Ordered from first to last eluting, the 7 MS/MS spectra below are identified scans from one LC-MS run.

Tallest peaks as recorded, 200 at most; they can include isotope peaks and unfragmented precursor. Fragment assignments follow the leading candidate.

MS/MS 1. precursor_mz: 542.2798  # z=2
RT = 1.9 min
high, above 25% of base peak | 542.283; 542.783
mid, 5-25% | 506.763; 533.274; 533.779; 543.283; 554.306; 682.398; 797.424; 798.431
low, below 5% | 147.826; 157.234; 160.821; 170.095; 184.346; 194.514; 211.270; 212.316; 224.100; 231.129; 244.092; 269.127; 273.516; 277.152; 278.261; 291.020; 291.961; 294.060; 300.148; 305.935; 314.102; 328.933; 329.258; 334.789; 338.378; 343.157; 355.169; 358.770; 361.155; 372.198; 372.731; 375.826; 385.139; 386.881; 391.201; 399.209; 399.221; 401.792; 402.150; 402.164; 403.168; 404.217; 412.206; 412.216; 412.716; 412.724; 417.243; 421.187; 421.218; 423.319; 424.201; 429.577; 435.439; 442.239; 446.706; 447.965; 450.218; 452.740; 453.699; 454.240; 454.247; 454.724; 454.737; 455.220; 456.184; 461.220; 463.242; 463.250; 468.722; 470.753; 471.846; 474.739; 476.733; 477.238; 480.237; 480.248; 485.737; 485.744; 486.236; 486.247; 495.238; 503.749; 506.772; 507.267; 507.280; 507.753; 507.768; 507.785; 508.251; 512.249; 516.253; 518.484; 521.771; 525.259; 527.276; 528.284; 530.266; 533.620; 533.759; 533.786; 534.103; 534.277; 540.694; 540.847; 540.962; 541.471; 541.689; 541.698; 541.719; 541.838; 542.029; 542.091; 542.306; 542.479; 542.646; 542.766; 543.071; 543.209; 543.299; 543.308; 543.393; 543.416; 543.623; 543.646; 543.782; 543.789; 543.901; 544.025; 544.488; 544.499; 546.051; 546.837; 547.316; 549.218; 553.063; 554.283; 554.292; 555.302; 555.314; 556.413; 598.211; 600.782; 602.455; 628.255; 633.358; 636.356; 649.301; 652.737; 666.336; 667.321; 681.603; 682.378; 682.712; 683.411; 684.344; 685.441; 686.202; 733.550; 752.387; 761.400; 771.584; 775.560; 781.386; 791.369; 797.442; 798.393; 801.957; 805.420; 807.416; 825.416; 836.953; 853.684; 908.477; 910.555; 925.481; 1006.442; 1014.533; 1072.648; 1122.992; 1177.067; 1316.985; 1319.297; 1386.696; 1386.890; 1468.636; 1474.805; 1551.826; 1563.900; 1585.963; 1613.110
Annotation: 417.24 y3 | 554.31 y4 | 682.40 y5 | 797.42 y6 | 399.22 y6²⁺ | 925.48 y7 | 463.24 y7²⁺ | 506.76 y8²⁺ | 402.16 b4 | 530.27 b5 | 667.32 b6 | 412.22 b7²⁺ | 476.73 b8²⁺ | 908.48 y7-NH3 | 454.24 y7-H2O²⁺ | 454.72 y7-NH3²⁺ | 269.13 b3-H2O | 385.14 b4-NH3 | 512.25 b5-H2O | 649.30 b6-H2O | 805.42 b7-H2O | 533.27 prec-H2O²⁺ | 533.76 prec-NH3²⁺ | 542.28 prec²⁺ | 244.09 internal-QD | 412.72 b7²⁺+i | 477.24 b8²⁺+i | 507.27 y8²⁺+i | 533.78 prec-H2O²⁺+i | 534.28 prec-H2O²⁺+2i | 555.31 y4+i
Call: ASQDKHREL 0.99
Modifications: none | Intensity explained: 45% | Precursor neutral mass: 1082.545 Da

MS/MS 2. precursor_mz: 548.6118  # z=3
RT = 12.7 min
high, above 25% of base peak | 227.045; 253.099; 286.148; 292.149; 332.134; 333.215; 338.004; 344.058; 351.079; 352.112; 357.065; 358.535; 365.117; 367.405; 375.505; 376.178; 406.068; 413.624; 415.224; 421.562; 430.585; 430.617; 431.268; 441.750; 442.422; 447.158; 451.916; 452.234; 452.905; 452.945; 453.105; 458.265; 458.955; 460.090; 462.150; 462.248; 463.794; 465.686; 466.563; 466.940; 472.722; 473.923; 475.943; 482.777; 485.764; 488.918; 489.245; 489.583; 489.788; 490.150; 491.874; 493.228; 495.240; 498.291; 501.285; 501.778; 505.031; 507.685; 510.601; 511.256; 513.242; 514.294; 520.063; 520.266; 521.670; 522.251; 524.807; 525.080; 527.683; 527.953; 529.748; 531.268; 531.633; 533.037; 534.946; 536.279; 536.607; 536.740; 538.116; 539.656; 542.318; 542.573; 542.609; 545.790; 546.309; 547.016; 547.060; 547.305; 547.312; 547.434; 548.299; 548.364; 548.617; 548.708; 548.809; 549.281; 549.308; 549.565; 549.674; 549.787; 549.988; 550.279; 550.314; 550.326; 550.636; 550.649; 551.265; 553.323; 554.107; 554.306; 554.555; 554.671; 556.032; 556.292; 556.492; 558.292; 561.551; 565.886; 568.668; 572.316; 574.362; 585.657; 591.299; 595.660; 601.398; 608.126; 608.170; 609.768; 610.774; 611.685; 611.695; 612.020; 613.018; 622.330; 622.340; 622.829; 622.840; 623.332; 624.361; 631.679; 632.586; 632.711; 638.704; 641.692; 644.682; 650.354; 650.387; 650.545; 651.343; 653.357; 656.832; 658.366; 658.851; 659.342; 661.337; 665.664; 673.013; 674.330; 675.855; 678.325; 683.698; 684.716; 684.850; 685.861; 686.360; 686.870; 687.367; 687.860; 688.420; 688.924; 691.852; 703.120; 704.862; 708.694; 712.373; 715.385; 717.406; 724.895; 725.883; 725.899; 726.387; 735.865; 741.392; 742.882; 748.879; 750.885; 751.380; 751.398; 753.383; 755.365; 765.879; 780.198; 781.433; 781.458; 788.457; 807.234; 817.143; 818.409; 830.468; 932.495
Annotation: 726.39 y7 | 441.75 y8²⁺ | 498.29 y9²⁺ | 622.33 y11²⁺ | 415.22 y11³⁺ | 686.36 y12²⁺ | 750.89 y13²⁺ | 659.34 b11²⁺ | 687.86 b12²⁺ | 529.75 b9-H2O²⁺ | 542.61 prec-H2O³⁺ | 622.83 y11²⁺+i | 623.33 y11²⁺+2i | 751.38 y13²⁺+i
Call: (+42.01)-TEQM(+15.99)TLRGTLKGHN 0.90
Modifications: acetylation on the N-terminus and oxidation on M4 | Intensity explained: 10% | Precursor neutral mass: 1642.814 Da

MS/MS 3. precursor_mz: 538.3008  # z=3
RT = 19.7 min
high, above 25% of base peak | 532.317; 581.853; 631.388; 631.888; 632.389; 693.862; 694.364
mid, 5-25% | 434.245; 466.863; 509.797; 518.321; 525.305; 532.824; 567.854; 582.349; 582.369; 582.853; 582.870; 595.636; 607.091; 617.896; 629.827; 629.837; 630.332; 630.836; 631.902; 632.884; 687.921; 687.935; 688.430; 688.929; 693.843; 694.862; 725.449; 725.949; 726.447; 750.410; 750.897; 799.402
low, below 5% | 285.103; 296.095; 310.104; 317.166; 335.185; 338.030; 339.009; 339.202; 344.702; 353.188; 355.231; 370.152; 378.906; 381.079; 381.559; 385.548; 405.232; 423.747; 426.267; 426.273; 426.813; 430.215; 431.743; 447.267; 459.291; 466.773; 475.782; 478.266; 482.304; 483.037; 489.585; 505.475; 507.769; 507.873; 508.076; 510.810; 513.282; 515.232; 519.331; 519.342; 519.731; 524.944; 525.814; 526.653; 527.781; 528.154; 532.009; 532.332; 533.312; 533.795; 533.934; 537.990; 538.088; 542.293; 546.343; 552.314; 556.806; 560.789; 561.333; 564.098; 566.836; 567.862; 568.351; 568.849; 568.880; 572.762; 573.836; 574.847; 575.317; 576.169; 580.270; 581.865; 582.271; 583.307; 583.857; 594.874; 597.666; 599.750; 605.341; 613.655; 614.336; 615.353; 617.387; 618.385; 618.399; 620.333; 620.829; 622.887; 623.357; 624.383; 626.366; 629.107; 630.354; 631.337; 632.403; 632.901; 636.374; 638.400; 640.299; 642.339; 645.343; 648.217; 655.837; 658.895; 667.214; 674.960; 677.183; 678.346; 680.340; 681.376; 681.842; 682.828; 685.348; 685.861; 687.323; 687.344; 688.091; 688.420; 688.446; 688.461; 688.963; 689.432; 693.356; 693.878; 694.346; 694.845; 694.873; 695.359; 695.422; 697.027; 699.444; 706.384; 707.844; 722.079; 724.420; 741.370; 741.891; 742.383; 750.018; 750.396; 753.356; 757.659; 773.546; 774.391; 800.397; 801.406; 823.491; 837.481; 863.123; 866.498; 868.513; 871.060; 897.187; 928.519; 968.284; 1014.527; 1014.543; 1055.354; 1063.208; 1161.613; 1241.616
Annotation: 614.34 y6 | 742.38 y7 | 799.40 y8 | 1014.53 y10 | 507.77 y10²⁺ | 1161.61 y11 | 629.83 y12²⁺ | 693.86 y14²⁺ | 750.40 y15²⁺ | 355.23 b4 | 1241.62 y12-NH3 | 620.83 y12-H2O²⁺ | 685.35 y14-NH3²⁺ | 741.89 y15-NH3²⁺ | 724.42 b15-H2O²⁺ | 694.36 y14²⁺+i | 694.86 y14²⁺+2i | 695.36 y14²⁺+3i
Call: IIGAPFSKGQPRGGVE 0.90
Modifications: none | Intensity explained: 16% | Precursor neutral mass: 1611.881 Da

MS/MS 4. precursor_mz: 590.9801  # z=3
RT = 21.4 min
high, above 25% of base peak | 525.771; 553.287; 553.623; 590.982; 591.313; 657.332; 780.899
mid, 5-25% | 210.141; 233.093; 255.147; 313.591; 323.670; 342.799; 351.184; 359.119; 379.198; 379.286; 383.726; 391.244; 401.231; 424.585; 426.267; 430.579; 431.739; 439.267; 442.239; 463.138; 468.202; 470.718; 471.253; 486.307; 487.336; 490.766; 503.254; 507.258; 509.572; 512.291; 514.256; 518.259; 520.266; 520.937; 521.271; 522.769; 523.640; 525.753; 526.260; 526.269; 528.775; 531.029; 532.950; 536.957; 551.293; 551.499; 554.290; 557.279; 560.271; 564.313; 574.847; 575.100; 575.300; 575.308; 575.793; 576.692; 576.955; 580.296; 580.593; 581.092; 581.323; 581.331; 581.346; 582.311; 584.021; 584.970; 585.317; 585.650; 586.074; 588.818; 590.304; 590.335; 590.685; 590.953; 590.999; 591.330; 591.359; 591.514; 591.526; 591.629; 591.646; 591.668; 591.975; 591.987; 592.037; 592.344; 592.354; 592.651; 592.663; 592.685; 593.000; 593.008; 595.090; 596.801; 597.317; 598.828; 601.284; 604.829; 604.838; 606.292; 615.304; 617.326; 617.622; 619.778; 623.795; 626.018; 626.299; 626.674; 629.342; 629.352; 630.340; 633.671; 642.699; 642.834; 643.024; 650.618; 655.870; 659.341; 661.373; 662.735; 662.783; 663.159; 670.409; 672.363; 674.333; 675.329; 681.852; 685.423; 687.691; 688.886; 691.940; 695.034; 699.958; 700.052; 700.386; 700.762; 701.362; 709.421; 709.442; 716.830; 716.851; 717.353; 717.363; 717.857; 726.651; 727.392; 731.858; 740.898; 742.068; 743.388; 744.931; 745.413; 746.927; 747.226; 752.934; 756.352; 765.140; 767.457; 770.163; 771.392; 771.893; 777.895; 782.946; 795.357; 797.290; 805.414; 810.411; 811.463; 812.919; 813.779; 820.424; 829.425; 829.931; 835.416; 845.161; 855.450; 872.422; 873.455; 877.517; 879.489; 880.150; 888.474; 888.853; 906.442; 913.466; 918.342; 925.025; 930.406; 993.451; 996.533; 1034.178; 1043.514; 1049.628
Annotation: 581.33 y5 | 709.42 y6 | 383.73 y7²⁺ | 522.77 y9²⁺ | 623.80 y11²⁺ | 716.85 y13²⁺ | 780.90 y14²⁺ | 520.94 y14³⁺ | 829.43 y15²⁺ | 553.29 y15³⁺ | 426.27 b4 | 727.39 b7 | 812.92 b15²⁺ | 514.26 y9-NH3²⁺ | 820.42 y15-H2O²⁺ | 590.98 prec³⁺ | 521.27 y14³⁺+i | 553.62 y15³⁺+i | 591.31 prec³⁺+i | 717.35 y13²⁺+i | 717.86 y13²⁺+2i | 829.93 y15²⁺+i
Call: LPKSVSDYDGKLSSFK 0.90
Modifications: none | Intensity explained: 22% | Precursor neutral mass: 1769.918 Da

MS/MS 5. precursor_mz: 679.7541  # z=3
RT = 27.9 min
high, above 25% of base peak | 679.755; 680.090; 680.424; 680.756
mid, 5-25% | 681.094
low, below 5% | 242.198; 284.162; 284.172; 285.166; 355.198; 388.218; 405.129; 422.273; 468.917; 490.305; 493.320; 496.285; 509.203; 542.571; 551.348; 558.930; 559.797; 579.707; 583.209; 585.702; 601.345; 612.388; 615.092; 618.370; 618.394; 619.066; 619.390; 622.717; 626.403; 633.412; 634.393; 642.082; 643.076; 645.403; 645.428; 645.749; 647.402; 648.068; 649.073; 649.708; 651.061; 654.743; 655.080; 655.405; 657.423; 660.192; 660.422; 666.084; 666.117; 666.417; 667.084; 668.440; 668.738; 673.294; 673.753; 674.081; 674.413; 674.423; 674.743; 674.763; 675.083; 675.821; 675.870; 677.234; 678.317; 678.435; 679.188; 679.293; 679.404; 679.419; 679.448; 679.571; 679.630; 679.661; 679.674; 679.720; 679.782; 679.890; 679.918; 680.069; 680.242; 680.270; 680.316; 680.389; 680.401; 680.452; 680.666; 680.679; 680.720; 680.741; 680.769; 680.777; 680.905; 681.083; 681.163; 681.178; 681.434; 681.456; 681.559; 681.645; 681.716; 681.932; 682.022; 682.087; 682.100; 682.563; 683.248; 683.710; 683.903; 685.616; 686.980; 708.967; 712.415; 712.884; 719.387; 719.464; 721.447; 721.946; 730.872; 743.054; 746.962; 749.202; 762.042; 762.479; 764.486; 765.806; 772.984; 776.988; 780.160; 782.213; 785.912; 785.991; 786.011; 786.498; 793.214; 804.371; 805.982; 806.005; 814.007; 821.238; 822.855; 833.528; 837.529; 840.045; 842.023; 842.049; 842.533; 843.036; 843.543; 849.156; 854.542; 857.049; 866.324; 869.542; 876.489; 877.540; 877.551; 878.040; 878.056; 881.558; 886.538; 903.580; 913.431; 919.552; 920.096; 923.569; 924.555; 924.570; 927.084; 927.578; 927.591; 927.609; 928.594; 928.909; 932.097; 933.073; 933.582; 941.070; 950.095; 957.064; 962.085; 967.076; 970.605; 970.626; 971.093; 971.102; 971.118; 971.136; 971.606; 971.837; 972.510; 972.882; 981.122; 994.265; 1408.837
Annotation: 551.35 y10²⁺ | 721.45 y13²⁺ | 877.55 y16²⁺ | 927.08 y17²⁺ | 618.39 y17³⁺ | 970.61 y18²⁺ | 647.40 y18³⁺ | 284.16 b3 | 355.20 b4 | 962.09 y18-NH3²⁺ | 923.57 b17-NH3²⁺ | 673.75 prec-H2O³⁺ | 679.76 prec³⁺ | 721.95 y13²⁺+i | 878.06 y16²⁺+i | 927.58 y17²⁺+i | 927.59 y17²⁺+i | 971.10 y18²⁺+i
Call: PSVALKSPRLRRVFVVGVG 0.90
Modifications: none | Intensity explained: 26% | Precursor neutral mass: 2036.240 Da

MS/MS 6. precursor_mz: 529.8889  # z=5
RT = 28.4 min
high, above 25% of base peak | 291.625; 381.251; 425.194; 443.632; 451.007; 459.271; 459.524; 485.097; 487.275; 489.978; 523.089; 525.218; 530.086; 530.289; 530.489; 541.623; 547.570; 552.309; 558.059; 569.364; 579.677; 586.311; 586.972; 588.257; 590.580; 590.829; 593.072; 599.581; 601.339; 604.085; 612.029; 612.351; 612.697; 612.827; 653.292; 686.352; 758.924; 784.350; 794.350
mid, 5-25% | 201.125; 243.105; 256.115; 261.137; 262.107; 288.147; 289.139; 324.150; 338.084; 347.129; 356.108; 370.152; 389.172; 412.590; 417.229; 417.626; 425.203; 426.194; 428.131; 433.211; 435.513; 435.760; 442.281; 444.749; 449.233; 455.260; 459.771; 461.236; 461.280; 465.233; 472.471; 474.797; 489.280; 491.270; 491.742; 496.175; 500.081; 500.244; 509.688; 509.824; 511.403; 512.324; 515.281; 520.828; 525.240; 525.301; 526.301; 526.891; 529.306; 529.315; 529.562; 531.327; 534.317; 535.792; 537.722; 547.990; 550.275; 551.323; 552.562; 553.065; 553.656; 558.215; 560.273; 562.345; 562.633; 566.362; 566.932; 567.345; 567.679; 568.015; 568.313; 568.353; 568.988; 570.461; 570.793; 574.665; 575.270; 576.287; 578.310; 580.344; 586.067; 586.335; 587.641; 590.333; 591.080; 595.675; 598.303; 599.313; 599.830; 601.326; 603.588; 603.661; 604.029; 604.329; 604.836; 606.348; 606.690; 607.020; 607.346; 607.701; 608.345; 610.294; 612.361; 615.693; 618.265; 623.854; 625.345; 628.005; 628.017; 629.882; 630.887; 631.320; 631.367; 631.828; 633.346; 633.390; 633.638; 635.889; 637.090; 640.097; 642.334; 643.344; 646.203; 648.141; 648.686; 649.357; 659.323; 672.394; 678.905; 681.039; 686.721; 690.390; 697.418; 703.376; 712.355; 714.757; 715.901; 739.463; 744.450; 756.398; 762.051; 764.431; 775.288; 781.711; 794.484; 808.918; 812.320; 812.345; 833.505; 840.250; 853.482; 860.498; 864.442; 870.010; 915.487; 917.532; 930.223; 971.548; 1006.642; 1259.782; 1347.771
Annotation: 262.11 y2 | 461.24 y4 | 288.15 y5²⁺ | 703.38 y6 | 579.68 y15³⁺ | 917.53 y16²⁺ | 612.03 y16³⁺ | 686.72 y18³⁺ | 425.19 b3 | 588.26 b4 | 812.35 b6 | 560.27 b9²⁺ | 586.97 b14³⁺ | 915.49 b15²⁺ | 686.35 y6-NH3 | 860.50 y15-NH3²⁺ | 784.35 a6 | 426.19 b3+i | 612.36 y16³⁺+i | 612.70 y16³⁺+2i
Call: TWHYSHPPLLERLQALKNAKQD 0.90
Modifications: none | Intensity explained: 12% | Precursor neutral mass: 2644.408 Da

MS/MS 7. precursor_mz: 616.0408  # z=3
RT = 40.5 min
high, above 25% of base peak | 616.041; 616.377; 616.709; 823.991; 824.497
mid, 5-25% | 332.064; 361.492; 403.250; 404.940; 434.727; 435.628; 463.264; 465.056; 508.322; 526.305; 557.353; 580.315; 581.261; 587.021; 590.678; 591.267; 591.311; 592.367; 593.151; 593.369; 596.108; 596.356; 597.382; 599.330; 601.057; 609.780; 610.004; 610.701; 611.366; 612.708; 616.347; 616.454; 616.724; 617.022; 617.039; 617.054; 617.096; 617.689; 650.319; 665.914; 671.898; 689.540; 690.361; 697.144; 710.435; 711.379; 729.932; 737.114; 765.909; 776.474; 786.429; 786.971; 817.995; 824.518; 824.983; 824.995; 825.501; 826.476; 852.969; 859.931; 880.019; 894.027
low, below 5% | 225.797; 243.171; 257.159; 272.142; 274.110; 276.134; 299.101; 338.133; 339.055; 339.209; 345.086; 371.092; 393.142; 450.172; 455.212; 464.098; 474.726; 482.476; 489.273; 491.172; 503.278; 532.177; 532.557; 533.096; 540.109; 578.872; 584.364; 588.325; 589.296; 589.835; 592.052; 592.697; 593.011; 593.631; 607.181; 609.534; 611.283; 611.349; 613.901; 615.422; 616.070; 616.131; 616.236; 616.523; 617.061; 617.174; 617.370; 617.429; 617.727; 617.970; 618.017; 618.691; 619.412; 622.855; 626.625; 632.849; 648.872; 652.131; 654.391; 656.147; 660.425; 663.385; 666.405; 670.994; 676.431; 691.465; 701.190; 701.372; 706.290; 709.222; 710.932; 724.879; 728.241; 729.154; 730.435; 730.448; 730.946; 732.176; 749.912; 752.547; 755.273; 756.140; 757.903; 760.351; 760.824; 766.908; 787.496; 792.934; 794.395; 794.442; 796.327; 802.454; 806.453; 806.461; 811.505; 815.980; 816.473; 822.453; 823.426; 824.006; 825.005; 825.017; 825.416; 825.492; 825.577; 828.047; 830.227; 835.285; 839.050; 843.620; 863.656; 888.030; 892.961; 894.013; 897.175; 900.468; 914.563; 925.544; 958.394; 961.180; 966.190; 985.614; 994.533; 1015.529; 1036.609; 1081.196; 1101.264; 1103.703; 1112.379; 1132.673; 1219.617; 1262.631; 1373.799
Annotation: 663.39 y5 | 776.47 y6 | 1036.61 y8 | 710.44 y11²⁺ | 823.99 y13²⁺ | 888.03 y14²⁺ | 654.39 b6 | 592.37 b10²⁺ | 665.91 b11²⁺ | 729.93 b12²⁺ | 616.04 prec³⁺ | 710.93 y11²⁺+i | 730.44 b12²⁺+i | 824.50 y13²⁺+i | 825.00 y13²⁺+2i
Call: AKNINLRLFLFQIQK 0.90
Modifications: none | Intensity explained: 20% | Precursor neutral mass: 1845.101 Da

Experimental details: Organism of origin: Mus musculus. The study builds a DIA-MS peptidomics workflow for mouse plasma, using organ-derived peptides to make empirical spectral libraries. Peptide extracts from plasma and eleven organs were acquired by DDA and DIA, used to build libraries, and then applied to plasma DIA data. Measurement was carried out with no protease digestion. MS/MS acquired on timsTOF HT.